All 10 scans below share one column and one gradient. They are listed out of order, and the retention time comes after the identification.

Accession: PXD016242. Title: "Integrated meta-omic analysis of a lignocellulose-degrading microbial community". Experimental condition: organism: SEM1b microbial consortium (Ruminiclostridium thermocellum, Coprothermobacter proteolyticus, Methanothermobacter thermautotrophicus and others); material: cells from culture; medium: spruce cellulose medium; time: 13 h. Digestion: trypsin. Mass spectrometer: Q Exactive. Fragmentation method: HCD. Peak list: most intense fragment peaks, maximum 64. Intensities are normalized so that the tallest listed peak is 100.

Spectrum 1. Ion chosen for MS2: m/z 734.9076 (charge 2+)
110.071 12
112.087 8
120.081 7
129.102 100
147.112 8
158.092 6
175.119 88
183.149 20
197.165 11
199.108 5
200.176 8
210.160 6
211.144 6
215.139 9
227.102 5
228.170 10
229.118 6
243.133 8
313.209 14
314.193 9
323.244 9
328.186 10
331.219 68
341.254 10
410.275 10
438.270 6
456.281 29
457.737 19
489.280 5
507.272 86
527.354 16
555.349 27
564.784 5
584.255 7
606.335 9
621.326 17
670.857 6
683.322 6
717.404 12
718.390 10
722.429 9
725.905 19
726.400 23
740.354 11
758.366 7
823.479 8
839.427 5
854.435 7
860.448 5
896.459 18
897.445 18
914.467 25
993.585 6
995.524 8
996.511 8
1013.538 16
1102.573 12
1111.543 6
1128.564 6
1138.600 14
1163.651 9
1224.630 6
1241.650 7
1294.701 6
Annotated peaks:
* 175.119 = y1 +R
* 331.219 = y2 +R
* 914.467 = y7
* 457.737 = y7^2
* 1013.538 = y8 +V
* 507.272 = y8^2
* 1128.564 = y9 +D
* 564.784 = y9^2
* 1241.650 = y10 +I
* 621.326 = y10^2
* 670.857 = y11^2 +V
* 228.170 = b2 +KV
* 341.254 = b3 +I
* 456.281 = b4 +D
* 555.349 = b5 +V
* 1138.600 = b10
* 1294.701 = b11 +R
* 158.092 = y1-NH3
* 313.209 = y2-H2O
* 314.193 = y2-NH3
* 896.459 = y7-H2O
* 897.445 = y7-NH3
* 995.524 = y8-H2O
* 996.511 = y8-NH3
* 1111.543 = y9-NH3
* 1224.630 = y10-NH3
* 210.160 = b2-H2O
* 211.144 = b2-NH3
* 323.244 = b3-H2O
* 438.270 = b4-H2O
* 200.176 = a2
* 527.354 = a5
* 725.905 = precursor-H2O^2
* 726.400 = precursor-NH3^2
* 199.108 = int(PE-CO)
* 215.139 = int(EI-CO)
* 227.102 = int(PE)
* 229.118 = int(ID)
* 243.133 = int(EI)
* 328.186 = int(VID)
* 584.255 = int(PEEID)
* 740.354 = int(PEEIDR)
* 112.087 = immonium R-NH3
Assignment: KVIDVPEEIDRR [99%]
RT (min): 14.1

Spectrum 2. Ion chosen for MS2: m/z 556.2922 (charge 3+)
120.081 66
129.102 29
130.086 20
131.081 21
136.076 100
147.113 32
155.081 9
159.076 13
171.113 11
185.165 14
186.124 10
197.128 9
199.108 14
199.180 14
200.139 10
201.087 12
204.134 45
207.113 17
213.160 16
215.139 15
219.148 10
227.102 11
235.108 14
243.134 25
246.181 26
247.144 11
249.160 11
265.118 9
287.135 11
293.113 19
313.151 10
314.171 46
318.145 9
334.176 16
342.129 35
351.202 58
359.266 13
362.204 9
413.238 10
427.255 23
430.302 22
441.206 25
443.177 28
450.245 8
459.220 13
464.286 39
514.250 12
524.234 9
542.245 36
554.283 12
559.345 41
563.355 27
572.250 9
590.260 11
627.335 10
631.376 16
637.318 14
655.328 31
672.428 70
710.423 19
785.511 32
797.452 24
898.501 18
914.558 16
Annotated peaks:
* 147.113 = y1 +K
* 246.181 = y2 +V
* 359.266 = y3 +L
* 430.302 = y4 +A
* 559.345 = y5 +E
* 672.428 = y6 +L
* 785.511 = y7 +I
* 914.558 = y8 +E
* 159.076 = b2 +SA
* 287.135 = b3 +Q
* 459.220 = b5 +TA
* 590.260 = b6 +M
* 129.102 = y1-H2O
* 130.086 = y1-NH3
* 441.206 = b5-H2O
* 572.250 = b6-H2O
* 131.081 = a2
* 314.171 = int(LEA)
* 413.238 = int(EALV)
* 427.255 = int(ILEA)
* 136.076 = immonium Y
Assignment: SAQTAMYEILEALVK [90%]
Another precursor seems to contribute: TPEDVLLTSFVLFGK (3+, m/z 555.97): b2 199.108, y2 204.134, y3 351.202, b4 443.177, y4 464.286, b5 542.245, y5 563.355, b6 655.328, y6 710.423, y7 797.452, y8 898.501
RT (min): 62.2

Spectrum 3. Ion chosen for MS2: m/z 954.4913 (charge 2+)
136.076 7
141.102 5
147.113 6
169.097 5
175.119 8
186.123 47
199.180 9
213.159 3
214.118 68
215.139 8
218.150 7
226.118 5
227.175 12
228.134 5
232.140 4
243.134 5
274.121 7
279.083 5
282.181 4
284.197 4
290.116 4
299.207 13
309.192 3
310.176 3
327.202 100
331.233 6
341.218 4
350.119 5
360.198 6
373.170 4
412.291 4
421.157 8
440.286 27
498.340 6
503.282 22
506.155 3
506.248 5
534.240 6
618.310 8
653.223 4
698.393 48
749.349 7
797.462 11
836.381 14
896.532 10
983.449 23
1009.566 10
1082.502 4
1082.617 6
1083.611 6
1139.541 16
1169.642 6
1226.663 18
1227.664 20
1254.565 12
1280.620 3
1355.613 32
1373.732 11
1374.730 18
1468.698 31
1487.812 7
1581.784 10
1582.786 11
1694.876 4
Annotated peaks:
* 147.113 = y1 +K
* 218.150 = y2 +A
* 331.233 = y3 +I
* 503.282 = y5 +GD
* 618.310 = y6 +D
* 749.349 = y7 +M
* 836.381 = y8 +S
* 983.449 = y9 +F
* 1139.541 = y11 +GV
* 1254.565 = y12 +D
* 1355.613 = y13 +T
* 1468.698 = y14 +I
* 1581.784 = y15 +I
* 1694.876 = y16 +L
* 214.118 = b2 +NV
* 327.202 = b3 +L
* 440.286 = b4 +I
* 309.192 = b3-H2O
* 310.176 = b3-NH3
* 186.123 = a2
* 299.207 = a3
* 412.291 = a4
* 199.180 = int(LI-CO)
* 213.159 = int(VL)
* 215.139 = int(IT)
* 227.175 = int(LI)
* 373.170 = int(TDGV)
* 1582.786 = y15 13C
Assignment: NVLIITDGVFSMDGDIAK [99%]
RT (min): 50.0

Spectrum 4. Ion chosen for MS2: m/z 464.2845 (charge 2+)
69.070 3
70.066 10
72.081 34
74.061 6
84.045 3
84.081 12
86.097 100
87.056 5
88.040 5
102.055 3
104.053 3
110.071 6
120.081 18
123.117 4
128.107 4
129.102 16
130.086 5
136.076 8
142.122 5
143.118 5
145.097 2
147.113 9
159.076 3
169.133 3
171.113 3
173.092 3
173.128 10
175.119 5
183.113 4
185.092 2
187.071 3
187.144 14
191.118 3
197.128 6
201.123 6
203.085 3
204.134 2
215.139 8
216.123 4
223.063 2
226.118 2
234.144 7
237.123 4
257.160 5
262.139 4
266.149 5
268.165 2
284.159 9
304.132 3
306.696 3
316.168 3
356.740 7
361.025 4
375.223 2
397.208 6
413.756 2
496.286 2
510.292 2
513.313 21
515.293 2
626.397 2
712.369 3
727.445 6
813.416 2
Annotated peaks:
* 175.119 = y1 +R
* 513.313 = y5
* 257.160 = y5^2
* 626.397 = y6 +I
* 727.445 = y7 +T
* 201.123 = b2 +VT
* 496.286 = y5-NH3
* 183.113 = b2-H2O
* 284.159 = b3-H2O
* 173.128 = a2
* 143.118 = int(GI-CO)
* 171.113 = int(GI)
* 226.118 = int(PAG)
* 70.066 = immonium P
* 72.081 = immonium V
* 74.061 = immonium T
* 86.097 = immonium L/I
Assignment: VTTIPAGIR [98%]
Another precursor seems to contribute: ITAMIYSK (2+, m/z 463.75): y1 147.113, b2 215.139, y2 234.144, y3 397.208, y4 510.292, y6 712.369, y7 813.416
RT (min): 15.9

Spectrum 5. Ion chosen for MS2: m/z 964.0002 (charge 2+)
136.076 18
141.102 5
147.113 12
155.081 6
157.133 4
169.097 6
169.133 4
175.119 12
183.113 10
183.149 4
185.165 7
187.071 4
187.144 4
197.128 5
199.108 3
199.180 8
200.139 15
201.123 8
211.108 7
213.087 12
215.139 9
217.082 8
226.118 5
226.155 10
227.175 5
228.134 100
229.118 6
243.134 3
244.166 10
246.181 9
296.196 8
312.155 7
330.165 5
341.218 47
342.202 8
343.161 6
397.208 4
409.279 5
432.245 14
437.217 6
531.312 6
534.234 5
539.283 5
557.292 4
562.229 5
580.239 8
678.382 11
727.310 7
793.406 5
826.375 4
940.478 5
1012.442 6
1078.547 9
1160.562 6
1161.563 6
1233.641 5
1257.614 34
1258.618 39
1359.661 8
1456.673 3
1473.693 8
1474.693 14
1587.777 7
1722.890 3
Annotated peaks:
* 147.113 = y1 +K
* 246.181 = y2 +V
* 432.245 = y4 +GE
* 531.312 = y5 +V
* 678.382 = y6 +F
* 793.406 = y7 +D
* 940.478 = y8 +F
* 1160.562 = y10 +GY
* 1257.614 = y11 +P
* 1473.693 = y13 +DT
* 228.134 = b2 +IN
* 341.218 = b3 +I
* 1456.673 = y13-NH3
* 211.108 = b2-NH3
* 200.139 = a2
* 155.081 = int(PG)
* 187.071 = int(GE)
* 199.108 = int(TP)
* 199.180 = int(II-CO)
* 201.123 = int(ID-CO)
* 217.082 = int(DT)
* 227.175 = int(II)
* 229.118 = int(ID)
* 312.155 = int(IDT-H2O)
* 330.165 = int(IDT)
* 342.202 = int(IID)
* 580.239 = int(PGYFD)
* 727.310 = int(PGYFDF)
* 136.076 = immonium Y
* 1161.563 = y10 13C
* 1258.618 = y11 13C
* 1474.693 = y13 13C
Assignment: INIIDTPGYFDFVGEVK [99%]
RT (min): 54.3

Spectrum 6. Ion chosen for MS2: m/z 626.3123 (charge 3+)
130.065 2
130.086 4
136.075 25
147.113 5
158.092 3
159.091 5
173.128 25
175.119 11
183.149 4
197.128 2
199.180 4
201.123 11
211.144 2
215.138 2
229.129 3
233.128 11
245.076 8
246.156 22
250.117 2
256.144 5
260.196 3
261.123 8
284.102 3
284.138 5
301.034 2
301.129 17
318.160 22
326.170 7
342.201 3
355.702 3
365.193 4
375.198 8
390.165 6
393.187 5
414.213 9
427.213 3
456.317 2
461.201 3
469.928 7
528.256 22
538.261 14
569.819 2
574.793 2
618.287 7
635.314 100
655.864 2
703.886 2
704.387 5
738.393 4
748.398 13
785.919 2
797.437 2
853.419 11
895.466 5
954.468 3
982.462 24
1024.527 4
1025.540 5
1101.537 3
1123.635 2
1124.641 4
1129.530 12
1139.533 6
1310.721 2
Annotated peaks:
* 175.119 = y1 +R
* 246.156 = y2 +A
* 375.198 = y3 +E
* 538.261 = y4 +Y
* 635.314 = y5 +P
* 318.160 = y5^2
* 748.398 = y6 +L
* 895.466 = y7 +F
* 1139.533 = y9 +DE
* 301.129 = b2 +YH
* 414.213 = b3 +I
* 528.256 = b4 +N
* 738.393 = b6 +PL
* 853.419 = b7 +D
* 427.213 = b7^2
* 982.462 = b8 +E
* 1129.530 = b9 +F
* 158.092 = y1-NH3
* 229.129 = y2-NH3
* 261.123 = y4-NH3^2
* 618.287 = y5-NH3
* 954.468 = a8
* 1101.537 = a9
* 183.149 = int(PL-CO)
* 211.144 = int(PL)
* 245.076 = int(DE)
* 326.170 = int(PLD)
* 365.193 = int(HIN)
* 390.165 = int(PYE)
* 461.201 = int(PYEA)
* 136.075 = immonium Y
Assignment: YHINPLDEFLPYEAR [99%]
RT (min): 38.0

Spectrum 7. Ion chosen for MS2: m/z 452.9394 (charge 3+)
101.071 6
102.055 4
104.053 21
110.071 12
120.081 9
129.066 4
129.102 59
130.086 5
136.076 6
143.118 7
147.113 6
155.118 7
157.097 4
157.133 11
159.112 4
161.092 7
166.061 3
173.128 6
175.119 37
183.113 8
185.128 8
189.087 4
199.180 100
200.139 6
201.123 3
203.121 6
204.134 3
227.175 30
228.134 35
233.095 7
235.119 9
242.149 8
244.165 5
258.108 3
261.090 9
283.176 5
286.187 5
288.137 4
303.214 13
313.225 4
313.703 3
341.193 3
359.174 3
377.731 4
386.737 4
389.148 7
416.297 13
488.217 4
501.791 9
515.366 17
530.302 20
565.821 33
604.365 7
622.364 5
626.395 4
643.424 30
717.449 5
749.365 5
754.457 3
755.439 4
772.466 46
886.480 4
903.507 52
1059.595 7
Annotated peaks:
* 175.119 = y1 +R
* 303.214 = y2 +K
* 416.297 = y3 +I
* 515.366 = y4 +V
* 643.424 = y5 +Q
* 772.466 = y6 +E
* 386.737 = y6^2
* 903.507 = y7 +M
* 501.791 = y8^2 +V
* 1059.595 = y9 +G
* 530.302 = y9^2
* 565.821 = y10^2 +A
* 622.364 = y11^2 +L
* 227.175 = b2 +LL
* 286.187 = y2-NH3
* 200.139 = y3-NH3^2
* 626.395 = y5-NH3
* 313.703 = y5-NH3^2
* 754.457 = y6-H2O
* 755.439 = y6-NH3
* 377.731 = y6-H2O^2
* 886.480 = y7-NH3
* 199.180 = a2
* 129.066 = int(AG)
* 129.102 = int(GV-CO)
* 157.097 = int(GV)
* 157.133 = int(LA-CO)
* 185.128 = int(LA)
* 228.134 = int(QV)
* 233.095 = int(ME-CO)
* 242.149 = int(LAG)
* 258.108 = int(EQ)
* 261.090 = int(ME)
* 288.137 = int(GVM)
* 359.174 = int(AGVM)
* 389.148 = int(MEQ)
* 488.217 = int(VMEQ)
* 101.071 = immonium Q
* 102.055 = immonium E
* 104.053 = immonium M
Assignment: LLAGVMEQVIKR [99%]
RT (min): 24.6

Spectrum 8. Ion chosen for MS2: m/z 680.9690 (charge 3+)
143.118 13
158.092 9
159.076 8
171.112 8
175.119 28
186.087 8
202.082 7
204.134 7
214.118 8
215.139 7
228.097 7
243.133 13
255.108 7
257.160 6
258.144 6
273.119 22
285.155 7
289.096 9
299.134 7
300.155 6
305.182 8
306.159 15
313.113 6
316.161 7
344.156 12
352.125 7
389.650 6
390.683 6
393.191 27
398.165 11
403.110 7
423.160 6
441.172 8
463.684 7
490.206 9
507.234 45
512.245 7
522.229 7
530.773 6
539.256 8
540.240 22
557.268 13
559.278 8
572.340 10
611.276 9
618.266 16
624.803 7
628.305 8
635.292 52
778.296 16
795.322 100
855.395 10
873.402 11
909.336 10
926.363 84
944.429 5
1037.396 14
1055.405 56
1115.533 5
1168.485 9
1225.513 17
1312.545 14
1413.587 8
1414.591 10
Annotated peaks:
* 175.119 = y1 +R
* 306.159 = y2 +M
* 393.191 = y3 +S
* 507.234 = y4 +N
* 635.292 = y5 +Q
* 795.322 = y6 +C[Carbamidomethyl]
* 398.165 = y6^2
* 926.363 = y7 +M
* 463.684 = y7^2
* 1055.405 = y8 +E
* 1168.485 = y9 +L
* 1225.513 = y10 +G
* 1312.545 = y11 +S
* 1413.587 = y12 +T
* 159.076 = b2 +AS
* 273.119 = b3 +N
* 344.156 = b4 +A
* 557.268 = b7 +GGV
* 628.305 = b8 +A
* 873.402 = b11 +TSG
* 1115.533 = b13 +LE
* 158.092 = y1-NH3
* 490.206 = y4-NH3
* 618.266 = y5-NH3
* 778.296 = y6-NH3
* 389.650 = y6-NH3^2
* 909.336 = y7-NH3
* 1037.396 = y8-H2O
* 255.108 = b3-H2O
* 441.172 = b6-NH3
* 539.256 = b7-H2O
* 540.240 = b7-NH3
* 611.276 = b8-NH3
* 855.395 = b11-H2O
* 316.161 = a4
* 143.118 = int(VA-CO)
* 171.112 = int(VA)
* 186.087 = int(NA)
* 202.082 = int(SN)
* 214.118 = int(GGV)
* 215.139 = int(LE-CO)
* 243.133 = int(LE)
* 258.144 = int(SGL)
* 285.155 = int(AGGV)
* 289.096 = int(C[Carbamidomethyl]Q)
* 300.155 = int(GLE)
* 1414.591 = y12 13C
Assignment: ASNAGGVATSGLEMC[Carbamidomethyl]QNSMR [99%]
RT (min): 17.9

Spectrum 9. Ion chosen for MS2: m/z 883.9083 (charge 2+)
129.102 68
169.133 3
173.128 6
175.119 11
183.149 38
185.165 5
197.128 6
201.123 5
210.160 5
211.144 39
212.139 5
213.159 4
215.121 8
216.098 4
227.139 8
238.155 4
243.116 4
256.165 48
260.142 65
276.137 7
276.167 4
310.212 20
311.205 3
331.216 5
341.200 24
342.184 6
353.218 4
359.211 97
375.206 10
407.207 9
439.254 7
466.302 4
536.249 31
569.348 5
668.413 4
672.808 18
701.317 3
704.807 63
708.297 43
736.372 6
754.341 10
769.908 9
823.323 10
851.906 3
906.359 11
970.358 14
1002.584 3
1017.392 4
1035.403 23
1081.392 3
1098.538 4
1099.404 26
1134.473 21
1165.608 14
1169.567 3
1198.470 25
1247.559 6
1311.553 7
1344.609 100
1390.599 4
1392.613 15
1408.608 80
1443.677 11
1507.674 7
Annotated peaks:
* 175.119 = y1 +R
* 276.167 = y2 +T
* 407.207 = y3 +M
* 536.249 = y4 +E
* 708.297 = y6 +GD
* 823.323 = y7 +D
* 970.358 = y8 +M[Oxidation]
* 1099.404 = y9 +E
* 1198.470 = y10 +V
* 1311.553 = y11 +L
* 1408.608 = y12 +P
* 704.807 = y12^2
* 1507.674 = y13 +V
* 754.341 = y13^2
* 260.142 = b2 +MK
* 359.211 = b3 +V
* 569.348 = b5 +PL
* 668.413 = b6 +V
* 906.359 = y8-CH4SO
* 1035.403 = y9-CH4SO
* 1081.392 = y9-H2O
* 1134.473 = y10-CH4SO
* 1247.559 = y11-CH4SO
* 1344.609 = y12-CH4SO
* 1390.599 = y12-H2O
* 672.808 = y12-CH4SO^2
* 1443.677 = y13-CH4SO
* 243.116 = b2-NH3
* 341.200 = b3-H2O
* 342.184 = b3-NH3
* 1098.538 = b10-H2O
* 331.216 = a3
* 851.906 = precursor-CH4SO^2
* 169.133 = int(VP-CO)
* 183.149 = int(PL-CO)
* 185.165 = int(LV-CO)
* 197.128 = int(VP)
* 211.144 = int(PL)
* 213.159 = int(LV)
* 310.212 = int(VPL)
* 439.254 = int(PLVE)
* 701.317 = int(PLVEM[Oxidation]D)
Assignment: MKVPLVEM[Oxidation]DGDEMTR [99%]
RT (min): 18.9

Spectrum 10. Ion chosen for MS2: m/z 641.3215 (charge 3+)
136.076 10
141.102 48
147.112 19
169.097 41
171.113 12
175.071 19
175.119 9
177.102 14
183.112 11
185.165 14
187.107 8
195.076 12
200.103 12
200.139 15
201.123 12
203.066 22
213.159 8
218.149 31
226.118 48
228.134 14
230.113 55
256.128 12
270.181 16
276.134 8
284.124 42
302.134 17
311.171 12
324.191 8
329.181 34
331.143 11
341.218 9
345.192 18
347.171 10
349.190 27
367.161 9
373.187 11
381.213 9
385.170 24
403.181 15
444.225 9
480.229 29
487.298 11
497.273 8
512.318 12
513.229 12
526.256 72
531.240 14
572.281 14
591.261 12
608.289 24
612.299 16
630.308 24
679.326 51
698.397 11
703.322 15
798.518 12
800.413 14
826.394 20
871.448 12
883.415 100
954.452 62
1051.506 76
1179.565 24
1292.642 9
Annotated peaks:
* 147.112 = y1 +K
* 218.149 = y2 +A
* 349.190 = y3 +M
* 480.229 = y4 +M
* 608.289 = y5 +Q
* 679.326 = y6 +A
* 826.394 = y7 +F
* 883.415 = y8 +G
* 954.452 = y9 +A
* 1051.506 = y10 +P
* 526.256 = y10^2
* 1179.565 = y12 +GA
* 1292.642 = y13 +L
* 203.066 = b2 +DS
* 302.134 = b3 +V
* 403.181 = b4 +T
* 531.240 = b5 +Q
* 630.308 = b6 +V
* 800.413 = b8 +LG
* 871.448 = b9 +A
* 200.139 = y2-H2O
* 201.123 = y2-NH3
* 591.261 = y5-NH3
* 284.124 = b3-H2O
* 385.170 = b4-H2O
* 513.229 = b5-H2O
* 612.299 = b6-H2O
* 175.071 = a2
* 141.102 = int(AP-CO)
* 169.097 = int(AP)
* 171.113 = int(LG)
* 185.165 = int(VL-CO)
* 187.107 = int(SV)
* 200.103 = int(AQ)
* 213.159 = int(VL)
* 226.118 = int(GAP)
* 228.134 = int(QV)
* 230.113 = int(TQ)
* 270.181 = int(VLG)
* 276.134 = int(AGF)
* 311.171 = int(VTQ-H2O)
* 329.181 = int(VTQ)
* 331.143 = int(AQM)
* 341.218 = int(QVL)
* 347.171 = int(FAQ)
* 373.187 = int(PAGF)
* 444.225 = int(PAGFA)
* 572.281 = int(PAGFAQ)
Assignment: DSVTQVLGAPAGFAQMMAK [99%]
RT (min): 49.0